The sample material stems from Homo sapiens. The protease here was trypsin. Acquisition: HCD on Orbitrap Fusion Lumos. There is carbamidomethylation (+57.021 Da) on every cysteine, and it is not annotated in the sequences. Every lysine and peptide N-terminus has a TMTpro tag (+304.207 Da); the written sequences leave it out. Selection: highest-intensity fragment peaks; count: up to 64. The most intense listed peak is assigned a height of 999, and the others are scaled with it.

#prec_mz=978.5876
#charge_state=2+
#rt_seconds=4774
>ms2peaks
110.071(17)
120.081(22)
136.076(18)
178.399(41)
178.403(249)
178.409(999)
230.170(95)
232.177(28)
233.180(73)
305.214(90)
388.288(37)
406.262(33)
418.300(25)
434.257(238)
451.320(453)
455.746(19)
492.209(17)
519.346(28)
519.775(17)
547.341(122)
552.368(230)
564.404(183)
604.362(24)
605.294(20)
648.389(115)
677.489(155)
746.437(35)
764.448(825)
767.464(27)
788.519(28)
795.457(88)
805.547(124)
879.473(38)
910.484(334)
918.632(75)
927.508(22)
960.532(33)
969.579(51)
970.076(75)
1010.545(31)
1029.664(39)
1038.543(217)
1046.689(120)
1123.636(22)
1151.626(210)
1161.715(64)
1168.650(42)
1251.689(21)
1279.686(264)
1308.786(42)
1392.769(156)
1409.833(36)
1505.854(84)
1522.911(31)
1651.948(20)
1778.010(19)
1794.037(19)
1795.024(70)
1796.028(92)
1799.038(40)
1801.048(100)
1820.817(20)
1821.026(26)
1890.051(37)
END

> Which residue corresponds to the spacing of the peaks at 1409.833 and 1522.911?
Gap of 113.078 observed, consistent with residue mass 113.084 for leucine or isoleucine (L/I).

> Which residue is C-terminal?
It is lysine (K).

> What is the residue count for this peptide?
11 amino acid residues.

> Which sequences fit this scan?
ELTFDQLQLLK
ID confidence: firm
Not ruled out: none found

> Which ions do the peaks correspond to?
120.081,immonium F
305.214,tag ion
406.262,a1+
434.257,b1+
451.320,y1+
492.209,int(TFDQ)
519.346,a2+
547.341,b2+
564.404,y2+
648.389,b3+
677.489,y3+
767.464,a4+
788.519,y4-NH3+
795.457,b4+
805.547,y4+
910.484,b5+
918.632,y5+
969.579,p-H2O++
970.076,p-NH3++
1010.545,a6+
1029.664,y6-NH3+
1038.543,b6+
1046.689,y6+
1123.636,a7+
1151.626,b7+
1161.715,y7+
1251.689,a8+
1279.686,b8+
1308.786,y8+
1392.769,b9+
1409.833,y9+
1505.854,b10+
1522.911,y10+

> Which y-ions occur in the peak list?
y1, y2, y3, y4, y5, y6, y7, y8, y9 and y10.

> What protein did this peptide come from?
Glycerophosphocholine phosphodiesterase GPCPD1 (GPCPD1, Q9NPB8), residues 399 to 409.

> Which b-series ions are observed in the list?
b1, b2, b3, b4, b5, b6, b7, b8, b9 and b10.